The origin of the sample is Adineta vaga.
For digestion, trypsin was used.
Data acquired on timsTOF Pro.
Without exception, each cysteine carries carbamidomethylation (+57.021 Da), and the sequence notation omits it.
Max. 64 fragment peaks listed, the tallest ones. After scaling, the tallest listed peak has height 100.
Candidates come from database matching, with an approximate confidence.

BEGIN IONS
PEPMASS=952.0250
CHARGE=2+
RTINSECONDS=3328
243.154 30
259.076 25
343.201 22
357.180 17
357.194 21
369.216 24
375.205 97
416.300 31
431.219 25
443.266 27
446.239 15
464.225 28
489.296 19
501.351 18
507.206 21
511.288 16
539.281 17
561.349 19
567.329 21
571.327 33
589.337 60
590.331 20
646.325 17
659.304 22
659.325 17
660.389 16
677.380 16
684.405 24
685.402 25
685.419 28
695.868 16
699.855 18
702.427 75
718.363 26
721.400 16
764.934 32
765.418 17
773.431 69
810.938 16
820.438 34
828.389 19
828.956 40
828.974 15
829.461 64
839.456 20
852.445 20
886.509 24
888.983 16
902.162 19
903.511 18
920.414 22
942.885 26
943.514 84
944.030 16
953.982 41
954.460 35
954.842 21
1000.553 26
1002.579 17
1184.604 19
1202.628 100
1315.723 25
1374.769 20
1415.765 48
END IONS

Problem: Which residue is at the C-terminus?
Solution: R = arginine.

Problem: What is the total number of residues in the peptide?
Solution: Number of residues: 16.

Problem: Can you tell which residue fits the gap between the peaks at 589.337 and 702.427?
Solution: Spacing 113.090 -> leucine or isoleucine (L/I), residue mass 113.084.

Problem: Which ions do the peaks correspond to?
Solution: 375.205 -> b3; 943.514 -> parent-NH3++; 702.427 -> b6; 773.431 -> y6; 829.461 -> y14++ iso1; 589.337 -> b5; 1415.765 -> y12; 828.956 -> y14++; 820.438 -> y14-NH3++; 571.327 -> b5-H2O; 764.934 -> y13++; 416.300 -> y3; 1000.553 -> y8; 685.402 -> b6-NH3; 684.405 -> b6-H2O; 886.509 -> y7; 343.201 -> QLT internal; 357.194 -> b3-H2O; 1184.604 -> y10-NH3; 903.511 -> b8; 357.180 -> NEL internal

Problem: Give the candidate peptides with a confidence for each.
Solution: FVQLTLNSNINNELKR, probability 0.99

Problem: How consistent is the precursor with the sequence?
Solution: The theoretical m/z is 952.0234, which gives an error of +1.6 ppm.